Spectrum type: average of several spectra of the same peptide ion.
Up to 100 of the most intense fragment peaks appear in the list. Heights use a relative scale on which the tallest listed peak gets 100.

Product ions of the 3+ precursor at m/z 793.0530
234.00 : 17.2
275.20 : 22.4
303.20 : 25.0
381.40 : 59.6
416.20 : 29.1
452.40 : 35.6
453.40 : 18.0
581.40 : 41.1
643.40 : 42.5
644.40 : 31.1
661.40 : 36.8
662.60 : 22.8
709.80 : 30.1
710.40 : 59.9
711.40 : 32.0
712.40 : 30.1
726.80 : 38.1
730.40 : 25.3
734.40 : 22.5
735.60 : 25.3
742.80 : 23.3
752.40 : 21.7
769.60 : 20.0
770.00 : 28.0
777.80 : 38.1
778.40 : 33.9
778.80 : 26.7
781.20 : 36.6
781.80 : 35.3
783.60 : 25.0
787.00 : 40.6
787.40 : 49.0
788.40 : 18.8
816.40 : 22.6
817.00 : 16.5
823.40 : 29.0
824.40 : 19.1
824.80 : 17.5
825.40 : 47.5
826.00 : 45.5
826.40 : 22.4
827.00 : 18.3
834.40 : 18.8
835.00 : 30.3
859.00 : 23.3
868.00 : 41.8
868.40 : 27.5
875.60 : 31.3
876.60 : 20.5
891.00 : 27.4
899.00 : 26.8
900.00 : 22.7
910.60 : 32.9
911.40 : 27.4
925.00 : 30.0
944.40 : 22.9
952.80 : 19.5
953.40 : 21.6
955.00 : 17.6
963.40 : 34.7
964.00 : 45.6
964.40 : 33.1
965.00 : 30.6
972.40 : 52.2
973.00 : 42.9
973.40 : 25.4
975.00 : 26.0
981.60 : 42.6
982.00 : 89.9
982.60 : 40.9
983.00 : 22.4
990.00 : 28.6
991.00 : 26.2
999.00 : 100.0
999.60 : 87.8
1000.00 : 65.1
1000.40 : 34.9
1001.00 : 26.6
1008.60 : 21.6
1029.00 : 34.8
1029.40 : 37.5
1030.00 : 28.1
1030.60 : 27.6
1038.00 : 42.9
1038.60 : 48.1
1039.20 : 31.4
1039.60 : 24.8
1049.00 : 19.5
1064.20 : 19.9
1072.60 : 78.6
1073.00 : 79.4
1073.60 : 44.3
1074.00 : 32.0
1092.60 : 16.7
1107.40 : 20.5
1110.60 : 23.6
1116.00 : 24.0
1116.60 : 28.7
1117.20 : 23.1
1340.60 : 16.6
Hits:
1. [Acetyl]-LFIGGLSYDTTEQSLEEAFSK, very strong, 99%
PTMs: acetylation on the N-terminus
Monoisotopic mass: 2376.1373 Da
Explained intensity: 33%
Bond coverage: 15 of 20
Residues whose order the peaks leave open: L1-F2, G4-L6, T10-E12
Labelled peaks: 275.20: a2+ | 303.20: b2+ | 381.40: y3+ | 416.20: b3+ | 452.40: y4+ | 581.40: y5+ | 643.40: b6+ | 661.40: b12-H2O++ | 710.40: y6+ | 711.40: y6+ iso1 | 730.40: b7+ | 742.80: y13++ | 777.80: b14++ | 787.40: precursor-H2O+++ | 823.40: y7+ | 834.40: b15++ | 868.00: y15++ | 899.00: b16++ | 910.60: y8+ | 963.40: b17++ | 981.60: y18++ | 990.00: b18-H2O++ | 999.00: b18++ | 1008.60: b9+ | 1038.00: y19++ | 1038.60: y9+ | 1073.00: b19++ | 1116.00: b20++

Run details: The sample under study is from Danio rerio. How were the ions fragmented? By CID. The fragment scans are low resolution (about ±0.5 m/z).